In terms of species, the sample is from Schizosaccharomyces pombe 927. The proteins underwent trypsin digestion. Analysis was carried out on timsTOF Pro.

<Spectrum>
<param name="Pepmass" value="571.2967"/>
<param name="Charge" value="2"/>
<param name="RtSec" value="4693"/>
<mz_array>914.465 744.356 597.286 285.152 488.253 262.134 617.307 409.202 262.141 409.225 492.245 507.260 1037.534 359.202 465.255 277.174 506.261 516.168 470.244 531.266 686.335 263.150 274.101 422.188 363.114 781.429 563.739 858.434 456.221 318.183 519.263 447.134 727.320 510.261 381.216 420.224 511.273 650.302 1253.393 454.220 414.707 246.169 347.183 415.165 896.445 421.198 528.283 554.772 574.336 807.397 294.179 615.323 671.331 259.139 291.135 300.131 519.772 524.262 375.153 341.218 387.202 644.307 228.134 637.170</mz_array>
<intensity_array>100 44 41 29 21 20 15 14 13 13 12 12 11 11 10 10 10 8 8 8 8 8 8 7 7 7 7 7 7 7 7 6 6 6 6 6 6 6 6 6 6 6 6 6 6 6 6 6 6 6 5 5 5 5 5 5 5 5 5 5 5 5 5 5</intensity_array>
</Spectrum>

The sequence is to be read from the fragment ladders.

For the precursor at m/z 571.2967 in charge state 2+, the neutral mass is 1140.579 Da.

y series | from C-terminus | start H2O + H+ (19.018):
y2 262.141: +243.123 = a mass that would fit D + K, or R + S
y3 409.202: +147.061 = F
y4 510.261: +101.059 = T
y5 597.286: +87.025 = S
y6 744.356: +147.070 = F
y8 914.465: +170.109 = a mass that would fit A + V, or G + L/I
Gap between the last y ion and the whole peptide (MH+): 227.12 = a mass that would fit A + R, or L/I + N, or Q + V

b fragments, read from the N-terminus, starting with one proton (1.007):
b2 228.134: +227.127 = a mass that would fit A + R, or L/I + N, or Q + V
b3 285.152: +57.018 = G

b 285.152 plus y 744.356 differs from the neutral mass plus two protons by 113.09 = L/I

From these steps alone: <227.127>GLFSTF<243.123>. L is written for L/I.

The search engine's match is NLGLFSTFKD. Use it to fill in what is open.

227.127: NL, 227.127 by calculation
243.123: KD, 243.122 by calculation
Peptide mass: 1140.582 Da (calculated).

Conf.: firm
Fragment annotation: 914.465 = y8; 744.356 = y6; 597.286 = y5; 285.152 = b3; 409.202 = y3; 262.141 = y2; 492.245 = y4-H2O; 318.183 = int. GLF; 727.320 = y6-NH3; 510.261 = y4; 381.216 = b4-NH3; 420.224 = y7-H2O^2+; 896.445 = y8-H2O; 528.283 = b5-NH3; 615.323 = b6-NH3; 228.134 = b2